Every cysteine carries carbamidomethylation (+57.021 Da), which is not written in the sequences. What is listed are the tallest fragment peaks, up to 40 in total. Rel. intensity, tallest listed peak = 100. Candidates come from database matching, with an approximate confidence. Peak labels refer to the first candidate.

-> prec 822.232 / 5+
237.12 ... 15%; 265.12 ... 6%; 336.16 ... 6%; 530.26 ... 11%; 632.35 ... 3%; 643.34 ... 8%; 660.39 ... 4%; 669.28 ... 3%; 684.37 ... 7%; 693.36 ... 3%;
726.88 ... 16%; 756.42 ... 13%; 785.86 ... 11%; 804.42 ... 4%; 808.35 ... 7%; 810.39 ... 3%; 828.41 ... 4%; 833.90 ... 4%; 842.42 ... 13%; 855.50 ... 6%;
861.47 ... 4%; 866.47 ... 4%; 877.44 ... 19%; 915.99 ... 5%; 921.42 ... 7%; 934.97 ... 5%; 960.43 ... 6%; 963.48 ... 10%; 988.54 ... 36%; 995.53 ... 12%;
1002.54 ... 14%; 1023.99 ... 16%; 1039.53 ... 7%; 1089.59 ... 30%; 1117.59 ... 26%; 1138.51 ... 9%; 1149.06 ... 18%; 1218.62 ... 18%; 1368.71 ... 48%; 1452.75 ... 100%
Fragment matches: 237.12 -> a(2)+, 265.12 -> b(2)+, 336.16 -> b(3)+, 530.26 -> y(4)+, 632.35 -> internal PIHVNA, 643.34 -> y(5)+, 726.88 -> y(12)++, 756.42 -> y(6)+, 855.50 -> y(7)+, 988.54 -> y(17)++, 1002.54 -> y(8)+, 1089.59 -> y(9)+, 1218.62 -> y(10)+, 1452.75 -> y(12)+
Candidate: TYALPIHVNAMISPEDEHLPLVTLPHESFVLLPEER (high, 90%)
Intensity explained: 52%; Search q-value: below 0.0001; Protein match: Cleft lip and palate transmembrane protein 1 (Clptm1) protein (BN1205_105140, B6KVA6); Protein positions: 248-283; Species: Toxoplasma gondii; Precursor neutral mass: 4106.124 Da

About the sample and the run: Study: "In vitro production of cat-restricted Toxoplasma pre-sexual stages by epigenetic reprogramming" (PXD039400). Species listed for the study: Homo sapiens and Toxoplasma gondii RH. Proteins were cut into peptides with trypsin. Measured on Q Exactive HF.